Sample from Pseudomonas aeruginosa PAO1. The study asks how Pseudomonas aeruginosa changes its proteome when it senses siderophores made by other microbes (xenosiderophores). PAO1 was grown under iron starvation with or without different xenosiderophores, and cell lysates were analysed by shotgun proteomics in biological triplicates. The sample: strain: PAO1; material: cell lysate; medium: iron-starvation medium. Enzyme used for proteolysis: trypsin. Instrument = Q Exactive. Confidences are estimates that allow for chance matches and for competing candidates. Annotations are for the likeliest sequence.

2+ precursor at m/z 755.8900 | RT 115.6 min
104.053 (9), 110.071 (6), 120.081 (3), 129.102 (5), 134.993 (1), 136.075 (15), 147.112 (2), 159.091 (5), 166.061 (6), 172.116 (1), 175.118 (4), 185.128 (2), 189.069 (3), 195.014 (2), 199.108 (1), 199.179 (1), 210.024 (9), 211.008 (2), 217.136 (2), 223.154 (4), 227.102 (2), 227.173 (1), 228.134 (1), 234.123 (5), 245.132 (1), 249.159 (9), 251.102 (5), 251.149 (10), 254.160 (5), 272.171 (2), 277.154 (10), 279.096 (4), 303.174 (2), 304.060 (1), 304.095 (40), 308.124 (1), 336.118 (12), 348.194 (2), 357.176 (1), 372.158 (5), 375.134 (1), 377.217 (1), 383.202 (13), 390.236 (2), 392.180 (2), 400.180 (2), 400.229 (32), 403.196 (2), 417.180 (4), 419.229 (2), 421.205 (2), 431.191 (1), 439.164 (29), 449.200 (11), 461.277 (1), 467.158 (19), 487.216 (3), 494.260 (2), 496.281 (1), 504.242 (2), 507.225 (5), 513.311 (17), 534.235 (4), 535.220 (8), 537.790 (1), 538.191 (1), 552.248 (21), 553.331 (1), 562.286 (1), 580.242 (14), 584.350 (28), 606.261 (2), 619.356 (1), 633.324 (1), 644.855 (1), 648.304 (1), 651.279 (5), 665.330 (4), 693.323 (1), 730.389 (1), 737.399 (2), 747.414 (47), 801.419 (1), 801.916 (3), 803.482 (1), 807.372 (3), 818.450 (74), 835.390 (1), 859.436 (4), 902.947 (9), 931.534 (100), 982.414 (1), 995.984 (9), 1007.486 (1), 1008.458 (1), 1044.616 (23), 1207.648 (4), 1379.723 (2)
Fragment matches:
imm. M: 104.053
imm. Y: 136.075
IA internal: 185.128
b2: 189.069
II-28 internal: 199.179
II internal: 227.173
YI-28 internal: 249.159
DY-28 internal: 251.102
PR internal: 254.160
YI internal: 277.154
DY internal: 279.096
y2: 303.174
b3: 304.095
GDY internal: 336.118
y3-17: 383.202
YII internal: 390.236
DYI internal: 392.180
y3: 400.229
IAYA internal: 419.229
a4: 439.164
GDYI internal: 449.200
YIIA internal: 461.277
b4: 467.158
y4-17: 496.281
y4: 513.311
a5: 552.248
b5: 580.242
y5: 584.350
a6: 665.330
b6: 693.323
y6-17: 730.389
y6: 747.414
y7-17: 801.419
y7: 818.450
y8: 931.534
y9: 1044.616
y12: 1379.723
Top candidate: MGDYIIAYALPRQ
Posterior probability: 0.99
Alternative assignments: n/a
Chemical formula: C69H107N17O19S
Bonds covered: 11 of 12
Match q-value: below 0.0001
Species: Pseudomonas aeruginosa